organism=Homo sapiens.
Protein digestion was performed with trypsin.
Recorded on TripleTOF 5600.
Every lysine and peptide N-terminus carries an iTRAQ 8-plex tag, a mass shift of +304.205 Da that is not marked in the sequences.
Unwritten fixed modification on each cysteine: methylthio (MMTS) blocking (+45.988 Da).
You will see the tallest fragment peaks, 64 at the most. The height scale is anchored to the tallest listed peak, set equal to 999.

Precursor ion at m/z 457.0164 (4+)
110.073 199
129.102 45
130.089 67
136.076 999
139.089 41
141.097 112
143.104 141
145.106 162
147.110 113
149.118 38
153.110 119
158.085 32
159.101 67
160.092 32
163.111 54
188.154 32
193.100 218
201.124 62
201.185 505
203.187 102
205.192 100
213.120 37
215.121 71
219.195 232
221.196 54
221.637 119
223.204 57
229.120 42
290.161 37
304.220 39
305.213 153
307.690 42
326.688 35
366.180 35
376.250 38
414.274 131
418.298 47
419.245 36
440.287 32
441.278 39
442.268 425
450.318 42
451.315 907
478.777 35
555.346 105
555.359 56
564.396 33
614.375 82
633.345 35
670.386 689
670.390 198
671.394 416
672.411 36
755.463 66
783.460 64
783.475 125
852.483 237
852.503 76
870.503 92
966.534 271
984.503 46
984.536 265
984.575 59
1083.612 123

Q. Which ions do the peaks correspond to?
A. 451.32 is y1; 614.38 is y2; 307.69 is y2 2+; 671.39 is y3; 442.27 is b1; 221.64 is b1 2+; 555.36 is b2; 670.39 is b3; 783.46 is b4; 870.50 is b5; 984.54 is b6; 1083.61 is b7; 326.69 is b3-H2O 2+; 852.48 is b5-H2O; 966.53 is b6-H2O; 414.27 is a1; 755.46 is a4; 201.12 is internal LS; 110.07 is imm. H; 136.08 is imm. Y

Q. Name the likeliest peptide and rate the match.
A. HLDLSNVAGYK
How sure: confident, 99%

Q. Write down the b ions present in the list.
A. b1, b2, b3, b4, b5, b6 and b7.